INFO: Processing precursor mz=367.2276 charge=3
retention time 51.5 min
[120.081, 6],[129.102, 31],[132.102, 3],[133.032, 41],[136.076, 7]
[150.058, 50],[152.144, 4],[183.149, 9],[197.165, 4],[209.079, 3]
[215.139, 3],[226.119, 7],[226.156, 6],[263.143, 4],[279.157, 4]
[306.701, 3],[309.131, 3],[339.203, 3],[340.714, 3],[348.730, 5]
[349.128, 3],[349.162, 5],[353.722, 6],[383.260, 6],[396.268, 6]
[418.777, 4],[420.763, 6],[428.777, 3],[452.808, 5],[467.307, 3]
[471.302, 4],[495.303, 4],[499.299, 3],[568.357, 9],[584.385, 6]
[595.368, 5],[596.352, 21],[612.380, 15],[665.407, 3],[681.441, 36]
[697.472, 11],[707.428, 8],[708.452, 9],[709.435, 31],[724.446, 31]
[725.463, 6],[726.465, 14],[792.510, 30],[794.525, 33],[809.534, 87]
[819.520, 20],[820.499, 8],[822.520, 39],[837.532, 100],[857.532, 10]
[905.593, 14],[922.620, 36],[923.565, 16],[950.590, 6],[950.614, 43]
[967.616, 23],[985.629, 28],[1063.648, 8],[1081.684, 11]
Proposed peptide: KPIQRTILM [very high]
PTMs: none
Elemental formula: C49H90N14O12S
Error: +2.4 ppm
Matched intensity: 47%
Cleavages seen: 4 of 8
Protein: Elongation factor 2 (EEF2, P13639)
Organism: Homo sapiens
Precursor neutral mass: 1098.661 Da
Assignments:
150.058 y1 +M
263.143 y2 +L
226.156 b2 +KP
724.446 b6
837.532 b7 +I
950.614 b8 +L
353.722 b6-H2O++
819.520 b7-H2O
820.499 b7-NH3
809.534 a7
922.620 a8
339.203 int. PIQ
495.303 int. PIQR
499.299 int. IQRT
596.352 int. PIQRT
709.435 int. PIQRTI

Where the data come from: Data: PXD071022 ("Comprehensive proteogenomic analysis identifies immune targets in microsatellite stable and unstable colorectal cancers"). Source organism: Homo sapiens. Recorded for this sample: material: primary tumor tissue (colon); clinical group: colorectal adenocarcinoma; extract: HLA class I peptides (W6/32 immunoprecipitation). Protease treatment was omitted before the peptides were measured. Instrument: Orbitrap Ascend.